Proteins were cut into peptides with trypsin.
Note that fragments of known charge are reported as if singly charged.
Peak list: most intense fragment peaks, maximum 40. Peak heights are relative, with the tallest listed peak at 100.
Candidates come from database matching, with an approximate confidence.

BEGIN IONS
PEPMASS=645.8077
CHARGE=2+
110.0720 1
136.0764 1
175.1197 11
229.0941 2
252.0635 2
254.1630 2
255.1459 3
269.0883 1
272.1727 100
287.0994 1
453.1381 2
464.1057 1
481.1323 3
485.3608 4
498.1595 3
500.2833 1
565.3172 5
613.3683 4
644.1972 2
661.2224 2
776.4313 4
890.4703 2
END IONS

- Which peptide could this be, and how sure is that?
  DGNNNYILDPR
Probability: 0.99

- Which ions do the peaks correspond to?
  * 136.0764 = immonium Y
* 175.1197 = y1
* 229.0941 = internal-NN
* 254.1630 = y2-H2O
* 255.1459 = y2-NH3
* 269.0883 = b3-H2O
* 272.1727 = y2
* 287.0994 = b3
* 498.1595 = b5-NH3
* 500.2833 = y4
* 613.3683 = y5
* 661.2224 = b6-NH3
* 776.4313 = y6
* 890.4703 = y7

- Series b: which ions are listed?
  b3.

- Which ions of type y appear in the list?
  y1, y2, y4, y5, y6 and y7.

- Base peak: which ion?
  That's y2 at m/z 272.1727, in other words the last 2 residues (PR), charge 1+.